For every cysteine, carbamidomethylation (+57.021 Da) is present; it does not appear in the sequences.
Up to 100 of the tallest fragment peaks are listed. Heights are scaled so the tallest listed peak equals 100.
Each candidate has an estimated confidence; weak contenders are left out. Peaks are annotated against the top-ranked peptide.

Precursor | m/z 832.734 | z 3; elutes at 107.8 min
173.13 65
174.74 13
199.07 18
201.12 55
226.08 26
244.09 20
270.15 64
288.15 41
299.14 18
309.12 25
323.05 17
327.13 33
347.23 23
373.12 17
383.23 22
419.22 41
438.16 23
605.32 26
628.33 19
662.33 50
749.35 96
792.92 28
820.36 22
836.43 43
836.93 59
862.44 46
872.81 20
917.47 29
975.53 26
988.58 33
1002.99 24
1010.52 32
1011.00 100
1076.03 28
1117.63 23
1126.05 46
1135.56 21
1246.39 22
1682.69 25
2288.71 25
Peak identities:
ion	m/z
a(2)	173.13
b(2)	201.12
b(3)-H2O	270.15
b(3)	288.15
b(4)-H2O	383.23
y(4)	419.22
y(6)	662.33
y(7)	749.35
y(8)	862.44
y(9)	975.53
y(10)	1135.56
Possible peptides:
1) SISLPTSCASAGTQCLISGWGNTK, probability 90%
Chemical formula: C104H170N30O37S2 | Precursor neutral mass: 2495.180 Da | Order not fixed by the main ion series: S1-I2, L4-Q14, G19-W20, G21-K24

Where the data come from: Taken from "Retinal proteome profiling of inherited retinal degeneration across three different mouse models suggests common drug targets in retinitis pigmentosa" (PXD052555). Sample origin: Mus musculus. Sample details: material: retina; genotype: wild type; health: healthy; time: postnatal day 38; setting: dark rearing to postnatal day 28, then cyclic light rearing for 9 days; sex: male. Digestion protease: trypsin. The instrument was Q Exactive, and the fragmentation method was HCD.